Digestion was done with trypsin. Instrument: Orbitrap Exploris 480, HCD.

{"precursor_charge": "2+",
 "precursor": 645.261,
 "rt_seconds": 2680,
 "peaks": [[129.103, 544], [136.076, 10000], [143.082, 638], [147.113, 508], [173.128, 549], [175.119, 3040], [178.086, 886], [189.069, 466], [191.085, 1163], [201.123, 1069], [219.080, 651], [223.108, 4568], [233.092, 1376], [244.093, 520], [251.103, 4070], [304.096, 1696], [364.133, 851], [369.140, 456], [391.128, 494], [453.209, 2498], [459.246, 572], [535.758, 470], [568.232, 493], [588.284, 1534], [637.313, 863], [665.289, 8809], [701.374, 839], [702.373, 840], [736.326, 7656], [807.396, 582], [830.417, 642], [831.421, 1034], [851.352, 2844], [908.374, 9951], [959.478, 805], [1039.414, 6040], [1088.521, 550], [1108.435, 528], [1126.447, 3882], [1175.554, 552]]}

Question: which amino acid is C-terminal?
Arginine, symbol R.

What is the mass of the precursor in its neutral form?
From (m/z − 1.00728) × 2 we get 1288.507 Da.

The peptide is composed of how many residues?
Number of residues: 11.

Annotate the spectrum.
175.119: y1 +R | 453.209: y3 +YD | 568.232: y4 +D | 665.289: y5 +P | 736.326: y6 +A | 851.352: y7 +D | 908.374: y8 +G | 1039.414: y9 +M | 1126.447: y10 +S | 251.103: b2 +YS | 1108.435: y10-H2O | 233.092: b2-H2O | 364.133: b3-H2O | 223.108: a2 | 189.069: internal-MG | 191.085: internal-SM-CO | 219.080: internal-SM | 244.093: internal-GDA | 304.096: internal-MGD | 391.128: internal-SMGD | 136.076: immonium Y

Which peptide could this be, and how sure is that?
YSMGDAPDYDR (99%)

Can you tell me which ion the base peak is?
You are looking at immonium Y at m/z 136.076, which corresponds to the immonium ion of tyrosine.

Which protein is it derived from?
Glutathione S-transferase Mu 2 (Gstm2, P08010), residues 33 to 43 (other genes whose proteins hold it: 1).

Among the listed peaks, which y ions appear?
y1, y3, y4, y5, y6, y7, y8, y9 and y10.

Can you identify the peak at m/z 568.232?
m/z 568.232 represents y4, namely the last 4 residues (DYDR), charge 1+.